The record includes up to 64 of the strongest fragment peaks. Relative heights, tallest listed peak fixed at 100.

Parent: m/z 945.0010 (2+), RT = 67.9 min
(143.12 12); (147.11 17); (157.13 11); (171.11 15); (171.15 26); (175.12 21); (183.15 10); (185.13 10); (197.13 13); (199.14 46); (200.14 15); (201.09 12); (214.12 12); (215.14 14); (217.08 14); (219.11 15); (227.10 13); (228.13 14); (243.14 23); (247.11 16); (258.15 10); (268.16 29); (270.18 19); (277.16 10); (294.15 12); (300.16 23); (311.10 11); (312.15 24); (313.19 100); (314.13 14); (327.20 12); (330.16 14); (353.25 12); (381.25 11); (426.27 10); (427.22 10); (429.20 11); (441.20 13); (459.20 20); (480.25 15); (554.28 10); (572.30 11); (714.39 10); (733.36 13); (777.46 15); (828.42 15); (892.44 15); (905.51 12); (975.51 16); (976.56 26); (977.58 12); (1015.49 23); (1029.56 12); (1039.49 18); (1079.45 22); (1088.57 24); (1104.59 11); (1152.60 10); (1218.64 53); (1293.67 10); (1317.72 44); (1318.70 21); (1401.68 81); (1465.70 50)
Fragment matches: 175.12 (y1); 480.25 (y4); 777.46 (y7); 905.51 (y8); 976.56 (y9); 1218.64 (y11); 1317.72 (y12); 217.08 (b2); 330.16 (b3); 459.20 (b4); 572.30 (b5); 312.15 (b3-H2O); 441.20 (b4-H2O); 554.28 (b5-H2O); 313.19 (int. AQL); 327.20 (int. IVN); 426.27 (int. QLAL)
Likeliest peptide: ESLEIVNQAQLALSFAR
Confidence: good
Runners-up: none
PTMs: none
Precursor error: -9.5 ppm
Intensity explained: 33%
Bonds covered: 10 of 16
From protein: F-actin-capping protein subunit alpha-3 (CAPZA3, Q96KX2)
Location: 211-227
Protein's organism: Homo sapiens
Observed mass: 1887.987 Da

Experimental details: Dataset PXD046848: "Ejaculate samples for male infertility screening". The biological material was derived from Homo sapiens. Recorded for this sample: material: spermatozoa; clinical group: healthy normozoospermic fertile. The proteins were cleaved with trypsin. Note that the instrument was Q Exactive HF.